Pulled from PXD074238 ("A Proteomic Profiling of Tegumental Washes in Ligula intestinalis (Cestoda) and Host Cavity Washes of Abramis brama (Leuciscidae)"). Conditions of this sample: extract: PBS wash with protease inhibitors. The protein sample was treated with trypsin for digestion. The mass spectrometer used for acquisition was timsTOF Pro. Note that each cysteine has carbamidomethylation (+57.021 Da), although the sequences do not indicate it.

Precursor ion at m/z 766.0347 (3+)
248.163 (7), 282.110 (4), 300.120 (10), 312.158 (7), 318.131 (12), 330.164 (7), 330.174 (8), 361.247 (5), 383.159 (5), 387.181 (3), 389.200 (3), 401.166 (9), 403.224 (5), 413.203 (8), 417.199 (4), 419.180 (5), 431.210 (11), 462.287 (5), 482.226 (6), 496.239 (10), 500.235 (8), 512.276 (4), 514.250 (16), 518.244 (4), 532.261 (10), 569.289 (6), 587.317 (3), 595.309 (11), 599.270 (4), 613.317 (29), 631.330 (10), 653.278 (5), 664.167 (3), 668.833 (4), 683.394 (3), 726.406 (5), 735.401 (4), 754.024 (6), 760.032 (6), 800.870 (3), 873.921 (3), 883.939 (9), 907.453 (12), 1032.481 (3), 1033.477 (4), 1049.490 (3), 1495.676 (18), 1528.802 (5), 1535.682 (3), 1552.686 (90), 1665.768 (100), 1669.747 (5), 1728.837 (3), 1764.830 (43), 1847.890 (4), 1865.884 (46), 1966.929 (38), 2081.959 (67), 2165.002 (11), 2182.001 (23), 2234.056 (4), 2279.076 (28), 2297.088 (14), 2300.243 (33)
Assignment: LTDTTVLGCSGFHGDCLTLTK (medium); alternatively LTDTTVIGCSGFHGDCLTLTK (very low)
These differ only by I and L, which have the same mass.
Measured neutral mass: 2295.082 Da
Peak annotations, taking the likeliest candidate: 248.163 -> y(2), 300.120 -> internal-TDT-H2O, 312.158 -> b(3)-H2O, 318.131 -> internal-TDT, 330.164 -> b(3), 361.247 -> y(3), 413.203 -> b(4)-H2O, 417.199 -> internal-DTTV, 419.180 -> internal-TDTT, 431.210 -> b(4), 462.287 -> y(4), 514.250 -> b(5)-H2O, 532.261 -> b(5), 613.317 -> b(6)-H2O, 631.330 -> b(6), 726.406 -> b(7)-H2O, 735.401 -> y(6), 760.032 -> prec-H2O(3+), 873.921 -> y(16)-H2O(2+), 907.453 -> y(8), 1032.481 -> y(19)-H2O(2+), 1495.676 -> y(13), 1535.682 -> y(14)-NH3, 1552.686 -> y(14), 1665.768 -> y(15), 1764.830 -> y(16), 1847.890 -> y(17)-H2O, 1865.884 -> y(17), 1966.929 -> y(18), 2081.959 -> y(19), 2165.002 -> y(20)-H2O